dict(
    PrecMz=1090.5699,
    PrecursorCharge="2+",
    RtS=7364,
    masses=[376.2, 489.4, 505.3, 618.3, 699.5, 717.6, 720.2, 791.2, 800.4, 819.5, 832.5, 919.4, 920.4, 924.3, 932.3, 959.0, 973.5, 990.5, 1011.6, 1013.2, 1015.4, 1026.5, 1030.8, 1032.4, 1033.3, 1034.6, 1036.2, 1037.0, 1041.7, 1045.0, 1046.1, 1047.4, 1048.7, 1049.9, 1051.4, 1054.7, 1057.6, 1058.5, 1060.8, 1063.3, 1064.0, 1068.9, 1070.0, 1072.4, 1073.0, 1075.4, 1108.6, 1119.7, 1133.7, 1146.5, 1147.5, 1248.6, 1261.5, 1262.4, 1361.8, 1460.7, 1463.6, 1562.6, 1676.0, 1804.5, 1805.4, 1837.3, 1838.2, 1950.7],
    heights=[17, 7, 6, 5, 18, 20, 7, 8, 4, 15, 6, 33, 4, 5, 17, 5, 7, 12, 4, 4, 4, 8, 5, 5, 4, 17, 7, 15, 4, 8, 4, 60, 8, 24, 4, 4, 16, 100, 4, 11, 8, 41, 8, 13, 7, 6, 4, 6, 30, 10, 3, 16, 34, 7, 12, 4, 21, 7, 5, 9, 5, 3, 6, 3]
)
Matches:
1. [TMT6plex]-LGC[Carbamidomethyl]C[Carbamidomethyl]VIDVDSDVLEK[TMT6plex] - 99%
PTMs: a TMT 6/10/11-plex tag on the N-terminus, carbamidomethylation on C3, carbamidomethylation on C4 and a TMT 6/10/11-plex tag on K15
Elemental formula: C87[13C]8H160N20[15N]2O31S2
Calculated monoisotopic mass: 2179.1270 Da
Intensity explained: 50%
Protein's organism: Mus musculus
Precursor neutral mass: 2179.125 Da
What each peak is: {"b7+": 1047.4, "b9+": 1261.5, "y6+": 919.4, "y8+": 1133.7, "b11+": 1463.6, "y4+": 717.6, "y4-H2O+": 699.5, "y7+": 1034.6, "y1+": 376.2, "b6+": 932.3, "y9+": 1248.6, "b5+": 819.5, "y10+": 1361.8, "b8+": 1146.5, "b14+": 1804.5, "a5+": 791.2, "b4+": 720.2, "b9+ iso1": 1262.4, "b12+": 1562.6, "y5+": 832.5, "y2+": 505.3, "y3+": 618.3, "b14+ iso1": 1805.4, "y6+ iso1": 920.4, "y11+": 1460.7, "b8+ iso1": 1147.5}

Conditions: Source species: Mus musculus. Experimental condition: strain: C57BL/6J background; material: hippocampus; time: postnatal day 20; extract: total proteome (phospho-enrichment flow-through), high-pH reversed-phase fraction; tmt mix: 5 control and 5 Ndr1/2 double knockout hippocampi; fraction: high-pH fraction 4. Peptides were produced with trypsin as the protease. Mass spectrometer Orbitrap Eclipse, fragmentation CID. MS2 resolution: low (0.5 m/z tolerance).